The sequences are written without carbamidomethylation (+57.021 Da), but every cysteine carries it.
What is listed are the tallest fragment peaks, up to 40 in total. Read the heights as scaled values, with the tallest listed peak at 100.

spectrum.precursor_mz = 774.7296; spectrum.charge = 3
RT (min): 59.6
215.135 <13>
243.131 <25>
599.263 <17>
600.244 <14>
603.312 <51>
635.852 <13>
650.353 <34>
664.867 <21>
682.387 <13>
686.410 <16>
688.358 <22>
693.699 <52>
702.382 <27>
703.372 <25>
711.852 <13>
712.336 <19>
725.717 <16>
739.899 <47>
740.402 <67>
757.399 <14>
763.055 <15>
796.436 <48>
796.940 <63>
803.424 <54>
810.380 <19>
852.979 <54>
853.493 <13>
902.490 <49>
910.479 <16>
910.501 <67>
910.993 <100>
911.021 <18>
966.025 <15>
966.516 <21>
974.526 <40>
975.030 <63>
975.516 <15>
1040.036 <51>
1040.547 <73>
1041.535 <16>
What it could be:
1. ELMQDLIDQDHILAPITVEK as its M+1 isotope: strong, 90%
Chemical formula: C102H169N25O34S | Theoretical neutral mass: 2320.1984 Da | Share of listed intensity explained: 51% | Cleavages seen: 8 of 19 | Organism: Candidatus Lokiarchaeum | Observed mass: 2321.167 Da (M+1 peak)
Peak identities: 215.135 a2, 243.131 b2, 600.244 b5-NH3, 682.387 y12++, 686.410 y6, 693.699 y18+++, 712.336 b6-H2O, 739.899 y13++, 740.402 y13++ 13C, 796.436 y14++, 796.940 y14++ 13C, 852.979 y15++, 853.493 y8-NH3, 910.501 y16++, 966.025 y17-NH3++, 974.526 y17++, 975.030 y17++ 13C, 1040.036 y18++

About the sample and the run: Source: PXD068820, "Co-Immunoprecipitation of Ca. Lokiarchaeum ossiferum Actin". The sample originates from Candidatus Lokiarchaeum ossiferum. Digestion: trypsin. Acquired on timsTOF HT.